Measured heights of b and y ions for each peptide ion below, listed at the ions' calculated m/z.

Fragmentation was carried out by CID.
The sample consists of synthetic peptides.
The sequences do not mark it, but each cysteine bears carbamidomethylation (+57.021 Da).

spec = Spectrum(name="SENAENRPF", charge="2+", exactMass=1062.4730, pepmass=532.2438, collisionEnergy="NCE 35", ms2={
    166.086: (1, "y_1"),
    217.082: (40, "b_2"),
    263.139: (100, "y_2"),
    267.145: (1, "y_4++"),
    331.125: (15, "b_3"),
    367.185: (2, "y_6++"),
    401.178: (5, "b_7++"),
    402.162: (42, "b_4"),
    419.240: (30, "y_3"),
    424.206: (50, "y_7++"),
    449.704: (14, "b_8++"),
    488.728: (4, "y_8++"),
    645.247: (10, "b_6"),
    662.326: (89, "y_5"),
    733.363: (42, "y_6"),
    801.349: (94, "b_7"),
    847.406: (89, "y_7"),
    898.401: (1, "b_8"),
    976.448: (1, "y_8")
})

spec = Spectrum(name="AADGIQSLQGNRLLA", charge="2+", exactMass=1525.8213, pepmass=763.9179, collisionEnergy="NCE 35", ms2={
    258.108: (1, "b_3"),
    315.130: (2, "b_4"),
    316.223: (3, "y_3"),
    386.227: (1, "y_7++"),
    428.214: (7, "b_5"),
    472.324: (9, "y_4"),
    486.285: (1, "y_9++"),
    550.315: (2, "y_10++"),
    556.273: (10, "b_6"),
    586.367: (6, "y_5"),
    606.310: (23, "b_12++"),
    606.857: (17, "y_11++"),
    635.367: (3, "y_12++"),
    643.305: (38, "b_7"),
    643.389: (38, "y_6"),
    662.852: (55, "b_13++"),
    692.881: (11, "y_13++"),
    719.394: (100, "b_14++"),
    728.399: (8, "y_14++"),
    756.389: (1, "b_8"),
    771.447: (15, "y_7"),
    884.447: (25, "b_9"),
    884.531: (25, "y_8"),
    941.469: (4, "b_10"),
    971.563: (27, "y_9"),
    1055.512: (6, "b_11"),
    1099.622: (24, "y_10"),
    1211.613: (11, "b_12"),
    1212.706: (7, "y_11"),
    1269.727: (1, "y_12"),
    1324.697: (7, "b_13"),
    1384.754: (1, "y_13")
})

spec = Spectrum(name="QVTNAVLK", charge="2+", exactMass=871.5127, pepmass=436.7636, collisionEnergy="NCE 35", ms2={
    147.113: (42, "y_1"),
    228.134: (24, "b_2"),
    260.197: (83, "y_2"),
    323.200: (64, "y_6++"),
    329.182: (1, "b_3"),
    359.265: (46, "y_3"),
    372.734: (1, "y_7++"),
    430.302: (46, "y_4"),
    514.262: (1, "b_5"),
    544.345: (45, "y_5"),
    613.330: (3, "b_6"),
    645.393: (100, "y_6"),
    726.414: (3, "b_7"),
    744.461: (2, "y_7")
})

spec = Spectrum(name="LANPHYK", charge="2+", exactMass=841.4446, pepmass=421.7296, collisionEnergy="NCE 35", ms2={
    147.113: (7, "y_1"),
    185.128: (43, "b_2"),
    267.145: (1, "b_5++"),
    299.171: (19, "b_3"),
    310.176: (19, "y_2"),
    329.669: (54, "y_5++"),
    365.188: (23, "y_6++"),
    396.224: (5, "b_4"),
    447.235: (14, "y_3"),
    533.283: (17, "b_5"),
    544.288: (65, "y_4"),
    658.331: (100, "y_5"),
    696.346: (9, "b_6"),
    729.368: (27, "y_6")
})

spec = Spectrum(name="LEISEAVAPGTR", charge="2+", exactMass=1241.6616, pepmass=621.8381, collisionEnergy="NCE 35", ms2={
    175.119: (1, "y_1"),
    243.134: (11, "b_2"),
    276.167: (1, "y_2"),
    300.677: (1, "y_6++"),
    333.188: (1, "y_3"),
    336.195: (1, "y_7++"),
    356.218: (6, "b_3"),
    430.241: (100, "y_4"),
    443.250: (3, "b_4"),
    444.233: (1, "y_9++"),
    500.775: (8, "y_10++"),
    501.278: (88, "y_5"),
    565.296: (1, "y_11++"),
    572.293: (11, "b_5"),
    600.346: (32, "y_6"),
    643.330: (13, "b_6"),
    671.383: (30, "y_7"),
    742.398: (39, "b_7"),
    800.426: (10, "y_8"),
    813.435: (53, "b_8"),
    887.458: (21, "y_9"),
    910.488: (1, "b_9"),
    967.509: (1, "b_10"),
    1000.542: (15, "y_10"),
    1068.557: (1, "b_11"),
    1129.585: (1, "y_11")
})

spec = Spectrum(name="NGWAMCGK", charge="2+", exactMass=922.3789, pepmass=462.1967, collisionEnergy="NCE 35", ms2={
    147.113: (1, "y_1"),
    172.072: (4, "b_2"),
    204.134: (2, "y_2"),
    248.106: (1, "y_4++"),
    358.151: (55, "b_3"),
    364.165: (11, "y_3"),
    376.665: (6, "y_6++"),
    405.175: (5, "y_7++"),
    429.188: (10, "b_4"),
    495.205: (26, "y_4"),
    560.229: (2, "b_5"),
    566.242: (100, "y_5"),
    720.259: (2, "b_6"),
    752.322: (16, "y_6"),
    777.281: (1, "b_7"),
    809.343: (3, "y_7")
})

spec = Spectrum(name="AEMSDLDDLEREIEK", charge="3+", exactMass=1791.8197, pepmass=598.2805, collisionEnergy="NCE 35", ms2={
    195.123: (1, "y_3++"),
    201.087: (23, "b_2"),
    276.155: (1, "y_2"),
    332.127: (3, "b_3"),
    337.695: (1, "y_5++"),
    389.239: (1, "y_3"),
    402.217: (1, "y_6++"),
    419.159: (1, "b_4"),
    458.759: (2, "y_7++"),
    516.272: (3, "y_8++"),
    518.282: (1, "y_4"),
    534.186: (2, "b_5"),
    573.786: (6, "y_9++"),
    630.328: (11, "y_10++"),
    638.280: (1, "b_11++"),
    647.271: (1, "b_6"),
    674.383: (1, "y_5"),
    687.841: (10, "y_11++"),
    702.801: (1, "b_12++"),
    731.357: (100, "y_12++"),
    759.343: (1, "b_13++"),
    762.297: (1, "b_7"),
    803.426: (1, "y_6"),
    823.864: (1, "b_14++"),
    861.399: (9, "y_14++"),
    877.324: (1, "b_8"),
    916.510: (1, "y_7"),
    990.408: (1, "b_9"),
    1031.537: (1, "y_8"),
    1119.451: (1, "b_10"),
    1146.564: (1, "y_9"),
    1259.648: (1, "y_10"),
    1275.552: (1, "b_11"),
    1592.747: (1, "y_13")
})

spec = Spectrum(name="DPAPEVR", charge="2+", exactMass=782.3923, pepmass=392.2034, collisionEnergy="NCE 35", ms2={
    175.119: (2, "y_1"),
    213.087: (18, "b_2"),
    250.645: (9, "y_4++"),
    274.187: (4, "y_2"),
    284.124: (54, "b_3"),
    286.164: (24, "y_5++"),
    334.690: (11, "y_6++"),
    381.177: (4, "b_4"),
    403.230: (5, "y_3"),
    500.283: (100, "y_4"),
    510.219: (1, "b_5"),
    571.320: (18, "y_5"),
    609.288: (1, "b_6"),
    668.373: (1, "y_6")
})

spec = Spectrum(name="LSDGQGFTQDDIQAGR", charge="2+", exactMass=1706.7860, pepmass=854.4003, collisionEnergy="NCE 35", ms2={
    303.178: (13, "y_3"),
    316.150: (2, "b_3"),
    373.172: (1, "b_4"),
    431.236: (31, "y_4"),
    501.230: (9, "b_5"),
    502.244: (3, "y_9++"),
    544.320: (22, "y_5"),
    558.252: (3, "b_6"),
    604.289: (1, "y_11++"),
    659.347: (27, "y_6"),
    668.318: (6, "y_12++"),
    696.829: (25, "y_13++"),
    705.320: (13, "b_7"),
    754.342: (15, "y_14++"),
    774.374: (41, "y_7"),
    797.858: (10, "y_15++"),
    806.368: (7, "b_8"),
    902.433: (36, "y_8"),
    934.427: (11, "b_9"),
    1003.480: (100, "y_9"),
    1049.453: (11, "b_10"),
    1150.549: (27, "y_10"),
    1164.480: (16, "b_11"),
    1207.570: (73, "y_11"),
    1277.564: (15, "b_12"),
    1335.629: (3, "y_12"),
    1392.650: (2, "y_13"),
    1405.623: (12, "b_13"),
    1476.660: (10, "b_14"),
    1507.677: (1, "y_14"),
    1533.682: (3, "b_15")
})

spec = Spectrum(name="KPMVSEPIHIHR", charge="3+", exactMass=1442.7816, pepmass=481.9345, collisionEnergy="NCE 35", ms2={
    175.119: (11, "y_1"),
    179.101: (1, "b_3++"),
    213.135: (1, "y_3++"),
    226.155: (2, "b_2"),
    272.152: (2, "b_5++"),
    281.664: (13, "y_4++"),
    312.178: (6, "y_2"),
    336.673: (3, "b_6++"),
    338.206: (4, "y_5++"),
    357.195: (2, "b_3"),
    385.199: (3, "b_7++"),
    386.732: (16, "y_6++"),
    425.262: (14, "y_3"),
    451.254: (7, "y_7++"),
    456.264: (7, "b_4"),
    494.770: (4, "y_8++"),
    510.271: (9, "b_9++"),
    543.296: (4, "b_5"),
    544.304: (16, "y_9++"),
    562.321: (14, "y_4"),
    609.824: (27, "y_10++"),
    635.342: (4, "b_11++"),
    658.351: (100, "y_11++"),
    672.339: (9, "b_6"),
    675.405: (3, "y_5"),
    769.391: (1, "b_7"),
    772.458: (6, "y_6"),
    882.475: (3, "b_8"),
    901.500: (1, "y_7"),
    988.532: (2, "y_8"),
    1019.534: (1, "b_9"),
    1087.601: (1, "y_9"),
    1132.618: (1, "b_10"),
    1218.641: (1, "y_10")
})

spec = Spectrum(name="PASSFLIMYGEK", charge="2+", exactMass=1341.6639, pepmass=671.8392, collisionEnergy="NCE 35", ms2={
    256.129: (12, "b_3"),
    276.155: (2, "y_2"),
    333.177: (19, "y_3"),
    343.161: (6, "b_4"),
    427.228: (2, "y_7++"),
    490.230: (21, "b_5"),
    496.240: (40, "y_4"),
    500.762: (1, "y_8++"),
    544.278: (2, "y_9++"),
    587.794: (1, "y_10++"),
    603.314: (42, "b_6"),
    623.313: (1, "y_11++"),
    627.281: (79, "y_5"),
    716.398: (27, "b_7"),
    740.365: (80, "y_6"),
    847.438: (21, "b_8"),
    853.449: (79, "y_7"),
    1000.517: (42, "y_8"),
    1010.502: (13, "b_9"),
    1067.523: (4, "b_10"),
    1087.549: (33, "y_9"),
    1174.581: (100, "y_10"),
    1196.566: (12, "b_11"),
    1245.618: (20, "y_11")
})

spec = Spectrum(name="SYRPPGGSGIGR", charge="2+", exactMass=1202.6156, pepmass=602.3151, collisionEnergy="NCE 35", ms2={
    175.119: (2, "y_1"),
    232.140: (1, "y_2"),
    251.103: (4, "b_2"),
    302.164: (1, "y_7++"),
    345.224: (1, "y_3"),
    350.690: (4, "y_8++"),
    358.180: (1, "b_7++"),
    399.217: (22, "y_9++"),
    401.696: (1, "b_8++"),
    402.246: (2, "y_4"),
    407.204: (44, "b_3"),
    430.206: (2, "b_9++"),
    477.267: (5, "y_10++"),
    486.749: (3, "b_10++"),
    489.278: (2, "y_5"),
    504.257: (2, "b_4"),
    515.259: (5, "b_11++"),
    546.299: (4, "y_6"),
    558.799: (5, "y_11++"),
    603.321: (1, "y_7"),
    658.331: (1, "b_6"),
    700.374: (11, "y_8"),
    715.352: (2, "b_7"),
    797.426: (100, "y_9"),
    802.384: (3, "b_8"),
    859.406: (6, "b_9"),
    953.528: (2, "y_10"),
    972.490: (7, "b_10"),
    1029.511: (9, "b_11")
})

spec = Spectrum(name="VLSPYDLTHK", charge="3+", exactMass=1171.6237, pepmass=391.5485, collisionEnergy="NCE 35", ms2={
    142.589: (1, "y_2++"),
    147.113: (1, "y_1"),
    193.113: (1, "y_3++"),
    213.160: (10, "b_2"),
    249.655: (2, "y_4++"),
    284.172: (1, "y_2"),
    300.192: (1, "b_3"),
    307.169: (1, "y_5++"),
    385.219: (1, "y_3"),
    388.701: (1, "y_6++"),
    397.245: (1, "b_4"),
    437.227: (5, "y_7++"),
    480.743: (100, "y_8++"),
    498.303: (1, "y_4"),
    513.766: (1, "b_9++"),
    537.285: (10, "y_9++"),
    560.308: (1, "b_5"),
    613.330: (1, "y_5"),
    675.335: (1, "b_6"),
    776.394: (1, "y_6"),
    788.419: (1, "b_7"),
    873.446: (1, "y_7"),
    960.479: (1, "y_8")
})

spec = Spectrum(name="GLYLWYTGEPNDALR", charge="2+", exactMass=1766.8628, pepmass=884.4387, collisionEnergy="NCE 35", ms2={
    288.203: (2, "y_2"),
    334.176: (7, "b_3"),
    359.240: (7, "y_3"),
    436.217: (1, "y_8++"),
    447.260: (11, "b_4"),
    474.267: (4, "y_4"),
    486.741: (1, "y_9++"),
    568.273: (3, "y_10++"),
    588.310: (8, "y_5"),
    633.340: (22, "b_5"),
    661.312: (11, "y_11++"),
    685.363: (100, "y_6"),
    717.854: (28, "y_12++"),
    796.403: (41, "b_6"),
    799.386: (17, "y_13++"),
    814.405: (23, "y_7"),
    855.928: (18, "y_14++"),
    871.427: (57, "y_8"),
    897.451: (12, "b_7"),
    954.472: (15, "b_8"),
    972.474: (64, "y_9"),
    1083.515: (65, "b_9"),
    1135.538: (67, "y_10"),
    1180.567: (4, "b_10"),
    1294.610: (4, "b_11"),
    1321.617: (34, "y_11"),
    1409.637: (5, "b_12"),
    1434.701: (3, "y_12"),
    1480.674: (5, "b_13"),
    1593.758: (8, "b_14"),
    1597.765: (1, "y_13")
})